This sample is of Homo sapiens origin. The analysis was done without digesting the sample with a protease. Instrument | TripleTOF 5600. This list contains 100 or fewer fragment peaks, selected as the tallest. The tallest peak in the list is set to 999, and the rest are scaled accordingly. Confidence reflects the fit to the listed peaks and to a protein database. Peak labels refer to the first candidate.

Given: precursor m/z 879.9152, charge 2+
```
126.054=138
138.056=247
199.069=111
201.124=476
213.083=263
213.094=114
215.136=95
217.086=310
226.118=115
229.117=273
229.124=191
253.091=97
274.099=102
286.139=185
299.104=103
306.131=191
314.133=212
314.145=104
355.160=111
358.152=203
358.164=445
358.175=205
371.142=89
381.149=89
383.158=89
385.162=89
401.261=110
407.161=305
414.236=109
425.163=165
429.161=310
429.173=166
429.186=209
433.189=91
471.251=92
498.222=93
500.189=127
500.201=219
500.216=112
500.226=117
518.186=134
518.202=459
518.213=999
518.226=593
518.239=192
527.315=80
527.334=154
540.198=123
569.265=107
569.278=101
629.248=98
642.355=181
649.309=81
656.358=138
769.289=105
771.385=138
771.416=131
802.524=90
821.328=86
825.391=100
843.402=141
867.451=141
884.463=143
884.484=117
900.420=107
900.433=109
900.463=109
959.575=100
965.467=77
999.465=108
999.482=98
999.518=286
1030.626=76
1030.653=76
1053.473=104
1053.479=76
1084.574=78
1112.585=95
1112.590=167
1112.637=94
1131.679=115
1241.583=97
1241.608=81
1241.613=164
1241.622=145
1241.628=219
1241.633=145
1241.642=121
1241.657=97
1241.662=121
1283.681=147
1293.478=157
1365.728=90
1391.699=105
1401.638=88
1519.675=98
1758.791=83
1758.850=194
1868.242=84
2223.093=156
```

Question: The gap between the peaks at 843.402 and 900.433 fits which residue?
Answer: That is a gap of 57.031, so it matches glycine (G) (residue mass 57.021).

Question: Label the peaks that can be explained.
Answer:
306.131: y3
518.213: y5
229.117: b2
358.164: b3
471.251: b4
843.402: b7
900.433: b8
999.482: b9
1112.585: b10
1241.628: b11
500.201: y5-H2O
629.248: y6-H2O
825.391: b7-H2O
201.124: a2
286.139: int EGV
314.133: int PDT
414.236: int KEGV
429.161: int PDTD

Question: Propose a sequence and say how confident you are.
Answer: DLEIDKEGVIEPDTDA, probability 0.99

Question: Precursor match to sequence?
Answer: Taking 879.9176 as the calculated m/z, the error equals -2.8 ppm.